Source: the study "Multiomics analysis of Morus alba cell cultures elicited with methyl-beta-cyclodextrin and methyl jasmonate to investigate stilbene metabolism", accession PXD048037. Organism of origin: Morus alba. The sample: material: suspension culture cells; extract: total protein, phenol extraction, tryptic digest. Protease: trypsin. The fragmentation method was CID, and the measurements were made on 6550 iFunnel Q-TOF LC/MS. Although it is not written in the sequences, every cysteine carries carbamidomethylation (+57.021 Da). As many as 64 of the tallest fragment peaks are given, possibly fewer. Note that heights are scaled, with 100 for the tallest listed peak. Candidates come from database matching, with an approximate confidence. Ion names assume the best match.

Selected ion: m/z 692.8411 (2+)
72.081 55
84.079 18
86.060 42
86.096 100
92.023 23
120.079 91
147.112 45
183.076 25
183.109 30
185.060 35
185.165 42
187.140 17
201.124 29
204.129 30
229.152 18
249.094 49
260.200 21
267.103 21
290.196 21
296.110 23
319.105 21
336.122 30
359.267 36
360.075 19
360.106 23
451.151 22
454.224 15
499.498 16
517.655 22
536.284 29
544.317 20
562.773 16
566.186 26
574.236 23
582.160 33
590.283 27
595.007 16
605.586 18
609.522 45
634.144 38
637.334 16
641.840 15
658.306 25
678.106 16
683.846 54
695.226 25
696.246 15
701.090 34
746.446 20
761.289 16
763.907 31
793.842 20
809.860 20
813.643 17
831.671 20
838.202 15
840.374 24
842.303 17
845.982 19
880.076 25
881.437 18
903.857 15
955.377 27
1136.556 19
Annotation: y1 +K at 147.112; y2 +L at 260.200; y3 +V at 359.267; y11++ at 637.334; b2 +[-17.0265]-QH at 249.094; b4 +SD at 451.151; b5 +D at 566.186; b6 +E at 695.226; b8 +IF at 955.377; b3-NH3 at 319.105; precursor-H2O++ at 683.846; int(DDE) at 360.106; immonium V at 72.081; immonium K-NH3 at 84.079; immonium L/I at 86.096; immonium F at 120.079
Match: [-17.0265]-QHSDDEIFAVLK
ID confidence: secure
Calculated mass: 1383.6670 Da
Intensity explained: 36%
Protein: GBF-interacting protein 1 N-terminal domain-containing protein (L484_014864, W9S203)
Protein positions: 30-41
Observed mass: 1383.668 Da
Stretches of unproven order: S3-D4, I7-F8